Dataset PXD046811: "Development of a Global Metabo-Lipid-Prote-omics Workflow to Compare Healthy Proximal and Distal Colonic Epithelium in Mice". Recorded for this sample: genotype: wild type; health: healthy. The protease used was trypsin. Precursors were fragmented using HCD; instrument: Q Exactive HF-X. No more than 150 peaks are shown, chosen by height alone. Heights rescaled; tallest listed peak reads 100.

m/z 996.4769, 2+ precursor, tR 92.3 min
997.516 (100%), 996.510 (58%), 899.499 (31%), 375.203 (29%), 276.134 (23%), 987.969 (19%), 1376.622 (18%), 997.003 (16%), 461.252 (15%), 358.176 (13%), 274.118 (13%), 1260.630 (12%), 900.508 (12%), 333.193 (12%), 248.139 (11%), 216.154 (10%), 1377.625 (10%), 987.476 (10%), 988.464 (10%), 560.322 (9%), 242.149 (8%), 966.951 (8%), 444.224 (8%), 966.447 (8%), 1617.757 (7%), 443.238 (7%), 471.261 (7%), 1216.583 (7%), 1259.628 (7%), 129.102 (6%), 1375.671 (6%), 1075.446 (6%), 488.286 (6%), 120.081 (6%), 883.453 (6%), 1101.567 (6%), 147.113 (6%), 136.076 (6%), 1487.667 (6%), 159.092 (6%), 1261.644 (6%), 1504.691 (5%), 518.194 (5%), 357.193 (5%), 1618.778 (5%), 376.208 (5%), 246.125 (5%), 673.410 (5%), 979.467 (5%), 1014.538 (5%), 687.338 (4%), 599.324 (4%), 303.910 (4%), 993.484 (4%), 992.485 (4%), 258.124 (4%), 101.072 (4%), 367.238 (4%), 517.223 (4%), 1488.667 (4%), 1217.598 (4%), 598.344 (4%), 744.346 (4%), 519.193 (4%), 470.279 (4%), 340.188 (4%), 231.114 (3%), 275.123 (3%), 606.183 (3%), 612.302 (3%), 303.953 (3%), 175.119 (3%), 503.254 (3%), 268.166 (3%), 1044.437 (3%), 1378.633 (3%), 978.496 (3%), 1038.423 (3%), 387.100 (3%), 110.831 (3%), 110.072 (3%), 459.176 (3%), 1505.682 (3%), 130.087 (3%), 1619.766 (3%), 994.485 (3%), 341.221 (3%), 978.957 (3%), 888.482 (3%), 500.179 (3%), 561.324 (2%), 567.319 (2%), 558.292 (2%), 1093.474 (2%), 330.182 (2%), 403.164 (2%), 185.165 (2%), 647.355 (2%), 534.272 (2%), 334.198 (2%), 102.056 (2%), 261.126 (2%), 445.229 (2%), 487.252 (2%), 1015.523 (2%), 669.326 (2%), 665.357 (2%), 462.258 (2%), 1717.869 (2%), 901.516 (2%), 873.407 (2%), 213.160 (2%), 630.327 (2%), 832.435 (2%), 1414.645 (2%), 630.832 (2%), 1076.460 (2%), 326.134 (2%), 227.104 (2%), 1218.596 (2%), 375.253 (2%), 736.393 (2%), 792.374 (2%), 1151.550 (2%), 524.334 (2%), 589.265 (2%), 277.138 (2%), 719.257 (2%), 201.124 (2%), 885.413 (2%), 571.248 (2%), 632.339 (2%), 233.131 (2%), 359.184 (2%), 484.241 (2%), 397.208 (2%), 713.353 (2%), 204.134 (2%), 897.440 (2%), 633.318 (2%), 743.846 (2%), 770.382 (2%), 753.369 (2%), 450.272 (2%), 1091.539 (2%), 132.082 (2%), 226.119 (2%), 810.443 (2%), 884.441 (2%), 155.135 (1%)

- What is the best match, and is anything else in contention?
  QFVLQC[+57.0215]DSDPELVQWK (prob. 99%)

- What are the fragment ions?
  y1 147.113
y2 333.193
y3 461.252
y4 560.322
y5 673.410
y7 899.499
y8 1014.538
y9 1101.567
y10 1216.583
y11 1376.622
y12 1504.691
y13 1617.757
b2 276.134
b3 375.203
b4 488.286
b9 1093.474
y1-18 129.102
y1-17 130.087
y3-18 443.238
y3-17 444.224
y12-17 1487.667
y12-18^2 743.846
b2-18 258.124
b3-18 357.193
b3-17 358.176
b4-18 470.279
b4-17 471.261
b5-18 598.344
b5-17 599.324
b7-18 873.407
b9-18 1075.446
b12-18 1414.645
a1 101.072
a2 248.139
prec-18^2 987.476
prec-17^2 987.969
internal-VL-28 185.165
internal-VL 213.160
internal-PE 227.104
internal-LQ 242.149
internal-PEL 340.188
internal-VLQ 341.221
internal-PELVQ 567.319
imm. E 102.056
imm. F 120.081
imm. W 159.092
b2 iso1 277.138
y2 iso1 334.198
b3 iso1 376.208
y3-17 iso1 445.229
y3 iso1 462.258
y4 iso1 561.324
y7 iso1 900.508
y7 iso2 901.516
prec-17^2 iso1 988.464
y11 iso1 1377.625
y11 iso2 1378.633
y12-17 iso1 1488.667
y12 iso1 1505.682

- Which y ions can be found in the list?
  y1, y2, y3, y4, y5, y7, y8, y9, y10, y11, y12 and y13.

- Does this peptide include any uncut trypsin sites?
  None present.